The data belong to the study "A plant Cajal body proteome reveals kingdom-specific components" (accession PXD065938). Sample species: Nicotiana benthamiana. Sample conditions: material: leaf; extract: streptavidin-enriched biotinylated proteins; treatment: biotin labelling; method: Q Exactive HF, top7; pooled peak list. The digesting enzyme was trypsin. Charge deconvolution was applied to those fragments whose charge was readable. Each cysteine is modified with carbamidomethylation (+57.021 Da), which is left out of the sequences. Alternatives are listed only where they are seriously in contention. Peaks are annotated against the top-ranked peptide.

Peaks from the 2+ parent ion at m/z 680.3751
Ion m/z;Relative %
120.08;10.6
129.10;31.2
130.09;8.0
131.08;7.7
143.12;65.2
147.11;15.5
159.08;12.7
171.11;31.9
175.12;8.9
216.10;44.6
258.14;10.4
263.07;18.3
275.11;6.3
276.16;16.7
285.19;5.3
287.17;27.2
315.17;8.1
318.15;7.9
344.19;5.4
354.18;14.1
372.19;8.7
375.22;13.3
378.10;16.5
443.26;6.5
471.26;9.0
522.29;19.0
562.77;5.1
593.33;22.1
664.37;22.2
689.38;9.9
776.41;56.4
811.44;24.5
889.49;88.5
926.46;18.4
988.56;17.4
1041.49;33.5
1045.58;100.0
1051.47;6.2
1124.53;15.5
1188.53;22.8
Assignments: 175.12 [y1], 689.38 [y5], 776.41 [y6], 889.49 [y7], 988.56 [y8], 1045.58 [y9], 159.08 [b2], 216.10 [b3], 315.17 [b4], 372.19 [b5], 471.26 [b6], 354.18 [b5-18], 131.08 [a2], 287.17 [a4], 344.19 [a5], 443.26 [a6]
Ranked matches:
1. SAGVGVISCIIQR (0.99)
Error: +1.2 ppm
Intensity explained: 49%
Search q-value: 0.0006